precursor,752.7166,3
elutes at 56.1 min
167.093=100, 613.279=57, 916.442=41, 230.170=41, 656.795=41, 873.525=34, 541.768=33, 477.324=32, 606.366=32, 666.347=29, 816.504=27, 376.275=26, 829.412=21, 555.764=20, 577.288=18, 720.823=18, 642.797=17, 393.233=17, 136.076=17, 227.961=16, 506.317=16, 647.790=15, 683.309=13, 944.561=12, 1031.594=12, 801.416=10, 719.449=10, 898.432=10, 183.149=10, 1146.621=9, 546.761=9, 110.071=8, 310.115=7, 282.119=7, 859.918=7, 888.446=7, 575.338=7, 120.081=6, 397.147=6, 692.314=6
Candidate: (tmt)-YLC(cam)YSH(cam)DSAGPIETK(tmt)
Confidence in the match: 90%
Other possibilities: none in contention
Modified residues: a TMT 6/10/11-plex tag on the N-terminus, carbamidomethylation on C3, carbamidomethylation on H6 and a TMT 6/10/11-plex tag on K15
Formula: C94[13C]8H156N22[15N]2O31S
Calculated monoisotopic mass: 2255.1298 Da
Explained intensity: 74%
Taxon: Drosophila melanogaster
Ions assigned: {"b7²⁺": 613.279, "b5": 916.442, "intact tag": 230.170, "b8²⁺": 656.795, "y6": 873.525, "y2": 477.324, "y3": 606.366, "b3": 666.347, "y5": 816.504, "y1": 376.275, "b4": 829.412, "b6²⁺": 555.764, "b10²⁺": 720.823, "b1": 393.233, "Imm-Y": 136.076, "b2": 506.317, "b8-H2O²⁺": 647.790, "b9-H2O²⁺": 683.309, "y7": 944.561, "y8": 1031.594, "a4": 801.416, "y4": 719.449, "b5-H2O": 898.432, "y9": 1146.621, "b6-H2O²⁺": 546.761, "Imm-H": 110.071, "int(H(cam)D)": 310.115, "int(SH(cam))": 282.119, "a5": 888.446, "int(SH(cam)D)": 397.147, "b9²⁺": 692.314}

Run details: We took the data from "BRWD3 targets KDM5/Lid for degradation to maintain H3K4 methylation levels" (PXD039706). The biological material was derived from Drosophila melanogaster. Recorded for this sample: material: embryos; time: 18-24 h after egg laying; extract: anti-HA immunoprecipitation; mixed conditions: BRWD3-HA IP and Oregon-R control IP, 3 replicates each. The proteins underwent trypsin digestion. Instrument: Orbitrap Fusion; fragmentation: HCD.